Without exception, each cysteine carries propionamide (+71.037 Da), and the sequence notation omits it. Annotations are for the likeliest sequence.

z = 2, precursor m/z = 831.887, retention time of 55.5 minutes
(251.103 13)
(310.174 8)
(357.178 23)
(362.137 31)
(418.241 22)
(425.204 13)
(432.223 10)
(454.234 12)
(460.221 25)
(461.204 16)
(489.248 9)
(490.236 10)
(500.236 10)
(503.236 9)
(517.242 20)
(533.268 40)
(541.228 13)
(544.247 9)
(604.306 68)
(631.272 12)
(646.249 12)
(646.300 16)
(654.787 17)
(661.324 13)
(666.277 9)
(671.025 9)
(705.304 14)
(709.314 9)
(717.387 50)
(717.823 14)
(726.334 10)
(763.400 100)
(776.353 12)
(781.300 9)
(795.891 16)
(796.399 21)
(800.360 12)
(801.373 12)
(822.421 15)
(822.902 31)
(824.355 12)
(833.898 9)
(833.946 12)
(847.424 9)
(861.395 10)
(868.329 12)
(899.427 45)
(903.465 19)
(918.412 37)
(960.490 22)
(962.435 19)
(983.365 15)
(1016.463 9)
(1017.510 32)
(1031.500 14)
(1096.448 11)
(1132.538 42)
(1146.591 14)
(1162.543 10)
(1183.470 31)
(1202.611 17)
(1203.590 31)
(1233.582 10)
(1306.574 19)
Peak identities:
b3 357.178
y4 418.241
y5 533.268
y6 604.306
b5 646.249
y13-NH3²⁺ 709.314
y7 717.387
y13²⁺ 717.823
y8 903.465
y9 960.490
y10 1017.510
y11 1132.538
y12 1306.574
Peptide call: LDQCDGGWLADGSVR (0.99)
Modified residues: only the fixed ones
Monoisotopic mass: 1661.7468 Da
Share of listed intensity explained: 30%
Protein: Hyaluronan and proteoglycan link protein 2 (HAPLN2, Q9GZV7)
Location: 287-301
Protein's organism: Homo sapiens
Precursor neutral mass: 1661.759 Da
Order not shown by the fragments: L1-D2, G12-R15

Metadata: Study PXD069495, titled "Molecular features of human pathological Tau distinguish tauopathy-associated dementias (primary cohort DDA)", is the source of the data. Organism(s): Homo sapiens. Sample conditions: material: cerebral cortex; clinical group: Alzheimer disease; extract: sarkosyl-insoluble fraction. The protease here was trypsin. MS used: timsTOF Pro.